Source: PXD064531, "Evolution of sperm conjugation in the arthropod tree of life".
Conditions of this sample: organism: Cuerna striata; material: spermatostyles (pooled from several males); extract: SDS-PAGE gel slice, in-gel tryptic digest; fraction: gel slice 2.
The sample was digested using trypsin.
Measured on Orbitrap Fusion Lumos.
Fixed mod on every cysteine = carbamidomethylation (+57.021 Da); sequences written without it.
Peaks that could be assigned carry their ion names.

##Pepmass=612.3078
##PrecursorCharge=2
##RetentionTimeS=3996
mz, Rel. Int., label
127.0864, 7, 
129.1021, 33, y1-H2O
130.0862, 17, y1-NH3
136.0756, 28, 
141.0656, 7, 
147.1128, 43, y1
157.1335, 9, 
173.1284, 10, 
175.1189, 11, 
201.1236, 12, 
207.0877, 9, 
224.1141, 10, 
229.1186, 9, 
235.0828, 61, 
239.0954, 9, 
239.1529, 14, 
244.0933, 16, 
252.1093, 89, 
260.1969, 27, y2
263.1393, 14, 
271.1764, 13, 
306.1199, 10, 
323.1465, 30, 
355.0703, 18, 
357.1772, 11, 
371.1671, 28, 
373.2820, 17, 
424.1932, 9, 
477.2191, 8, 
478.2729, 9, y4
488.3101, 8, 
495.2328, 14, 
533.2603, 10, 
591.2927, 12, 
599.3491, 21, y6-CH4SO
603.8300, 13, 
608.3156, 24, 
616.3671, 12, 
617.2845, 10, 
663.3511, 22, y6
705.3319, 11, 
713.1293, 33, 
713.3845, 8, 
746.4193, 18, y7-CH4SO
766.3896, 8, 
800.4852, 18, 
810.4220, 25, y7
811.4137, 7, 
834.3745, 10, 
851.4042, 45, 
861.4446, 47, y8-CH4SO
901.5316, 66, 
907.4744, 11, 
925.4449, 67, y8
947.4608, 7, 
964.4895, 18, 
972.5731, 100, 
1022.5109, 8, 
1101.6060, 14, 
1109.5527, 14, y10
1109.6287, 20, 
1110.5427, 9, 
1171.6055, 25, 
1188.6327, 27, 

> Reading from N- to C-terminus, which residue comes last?
Lysine [K].

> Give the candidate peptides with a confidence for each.
GGAIDFGQAM[+15.9949]LK - 99%

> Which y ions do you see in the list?
y1, y2, y4, y6, y7, y8 and y10.